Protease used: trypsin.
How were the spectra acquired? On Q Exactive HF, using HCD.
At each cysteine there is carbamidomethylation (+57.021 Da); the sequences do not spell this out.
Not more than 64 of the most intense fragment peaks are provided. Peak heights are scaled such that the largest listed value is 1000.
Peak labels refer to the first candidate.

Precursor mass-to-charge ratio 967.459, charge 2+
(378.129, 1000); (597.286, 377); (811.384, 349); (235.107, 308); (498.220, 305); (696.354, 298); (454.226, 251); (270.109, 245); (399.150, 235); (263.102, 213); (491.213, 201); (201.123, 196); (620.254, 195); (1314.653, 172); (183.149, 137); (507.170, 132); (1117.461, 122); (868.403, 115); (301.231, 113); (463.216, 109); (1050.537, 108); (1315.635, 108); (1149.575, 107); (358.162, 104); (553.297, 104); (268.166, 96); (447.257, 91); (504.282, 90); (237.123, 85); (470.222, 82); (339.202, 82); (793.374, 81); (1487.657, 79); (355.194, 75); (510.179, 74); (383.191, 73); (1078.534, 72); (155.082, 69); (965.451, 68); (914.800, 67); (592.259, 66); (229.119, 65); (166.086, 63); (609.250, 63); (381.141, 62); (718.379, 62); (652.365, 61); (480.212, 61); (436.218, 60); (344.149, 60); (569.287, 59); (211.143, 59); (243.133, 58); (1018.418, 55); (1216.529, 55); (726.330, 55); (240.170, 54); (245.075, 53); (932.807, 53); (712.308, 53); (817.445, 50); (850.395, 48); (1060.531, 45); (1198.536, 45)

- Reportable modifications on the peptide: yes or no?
  No modification to report.

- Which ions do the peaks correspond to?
  378.129,b3
597.286,int(PGDEVV)
235.107,a2
498.220,int(PGDEV)
270.109,int(PGD)
399.150,int(EPGD)
263.102,b2
491.213,b4
620.254,b5
1314.653,y13
1117.461,b10
463.216,a4
358.162,int(DIE)
268.166,int(GPL)
447.257,y4
504.282,y5
237.123,y2
339.202,int(GPLA)
1487.657,b14
383.191,int(DGPL)
592.259,a5
166.086,y1
718.379,y7
1216.529,b11
817.445,y8
1198.536,b11-H2O

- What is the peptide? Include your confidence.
  1) DFDIEPGDEVVVDGPLAF (0.99)

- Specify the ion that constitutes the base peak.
  The ion observed at m/z 378.129 is b3. It represents the first 3 residues (DFD), charge 1+.

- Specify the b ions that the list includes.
  b2, b3, b4, b5, b10, b11 and b14.

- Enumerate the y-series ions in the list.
  y1, y2, y4, y5, y7, y8 and y13.

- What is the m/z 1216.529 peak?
  The m/z 1216.529 peak is b11, meaning the first 11 residues (DFDIEPGDEVV), charge 1+.